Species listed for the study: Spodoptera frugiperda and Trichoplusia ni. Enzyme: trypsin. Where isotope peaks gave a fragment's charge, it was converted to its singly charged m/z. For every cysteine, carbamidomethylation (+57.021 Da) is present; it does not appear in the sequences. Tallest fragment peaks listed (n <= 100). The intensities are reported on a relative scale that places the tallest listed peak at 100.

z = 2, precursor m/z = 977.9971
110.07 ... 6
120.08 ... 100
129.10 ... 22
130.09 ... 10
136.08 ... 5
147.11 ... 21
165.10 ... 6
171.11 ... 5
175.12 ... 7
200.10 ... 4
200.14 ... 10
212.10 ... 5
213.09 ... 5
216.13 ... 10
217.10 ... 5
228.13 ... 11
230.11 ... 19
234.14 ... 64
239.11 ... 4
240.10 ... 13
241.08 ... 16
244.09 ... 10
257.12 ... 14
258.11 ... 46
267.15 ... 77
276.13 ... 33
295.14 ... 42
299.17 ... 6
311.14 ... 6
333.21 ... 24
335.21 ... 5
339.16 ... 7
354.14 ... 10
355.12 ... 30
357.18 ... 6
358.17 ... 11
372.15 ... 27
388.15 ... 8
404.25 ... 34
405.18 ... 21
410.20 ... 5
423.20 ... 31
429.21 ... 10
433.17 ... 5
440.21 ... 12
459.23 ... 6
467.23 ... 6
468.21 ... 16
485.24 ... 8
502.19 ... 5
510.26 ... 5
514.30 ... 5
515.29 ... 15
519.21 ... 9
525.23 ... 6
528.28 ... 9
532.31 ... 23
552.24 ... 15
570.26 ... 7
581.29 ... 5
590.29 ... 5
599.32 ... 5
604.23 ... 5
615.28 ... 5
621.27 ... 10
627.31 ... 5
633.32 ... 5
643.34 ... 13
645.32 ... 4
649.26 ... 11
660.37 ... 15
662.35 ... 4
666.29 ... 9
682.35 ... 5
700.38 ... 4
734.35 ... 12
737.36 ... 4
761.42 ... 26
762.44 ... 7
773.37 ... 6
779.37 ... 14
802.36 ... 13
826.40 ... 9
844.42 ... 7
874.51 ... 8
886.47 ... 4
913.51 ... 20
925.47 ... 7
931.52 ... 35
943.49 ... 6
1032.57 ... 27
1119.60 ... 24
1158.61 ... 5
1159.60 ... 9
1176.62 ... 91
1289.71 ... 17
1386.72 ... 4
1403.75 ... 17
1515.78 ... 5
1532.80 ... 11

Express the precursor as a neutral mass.
Take the m/z, subtract 1.00728, multiply what remains by 2, and you get 1953.980 Da.

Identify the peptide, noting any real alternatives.
FFQENLGSTGLTQQAVSK, 0.99

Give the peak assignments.
120.08 immonium F, 129.10 y1-H2O, 130.09 y1-NH3, 147.11 y1, 171.11 int(LG), 200.10 int(QA), 200.14 int(NL-CO), 212.10 int(TQ-H2O), 216.13 y2-H2O, 228.13 int(NL), 230.11 int(TQ), 234.14 y2, 240.10 int(QE-H2O), 244.09 int(EN), 257.12 int(QQ), 258.11 int(QE), 267.15 a2, 276.13 int(FQ), 295.14 b2, 299.17 int(QAV), 333.21 y3, 339.16 int(ENL-H2O), 354.14 int(QEN-H2O), 357.18 int(ENL), 358.17 int(TQQ), 372.15 int(QEN), 404.25 y4, 405.18 int(FQE), 423.20 b3, 429.21 int(TQQA), 485.24 int(QENL), 514.30 y5-H2O, 515.29 y5-NH3, 532.31 y5, 552.24 b4, 643.34 y6-NH3, 649.26 b5-NH3, 660.37 y6, 666.29 b5, 761.42 y7, 779.37 b6, 874.51 y8, 913.51 y9-H2O, 931.52 y9, 1032.57 y10, 1119.60 y11, 1158.61 y12-H2O, 1159.60 y12-NH3, 1176.62 y12, 1289.71 y13, 1386.72 y14-NH3, 1403.75 y14, 1532.80 y15

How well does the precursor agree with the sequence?
Taking 977.9971 as the calculated m/z, the error equals 0.0 ppm.

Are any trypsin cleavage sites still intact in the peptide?
No, none.

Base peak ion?
What appears at m/z 120.08 is immonium F, namely the immonium ion of phenylalanine.

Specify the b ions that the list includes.
b2, b3, b4, b5 and b6.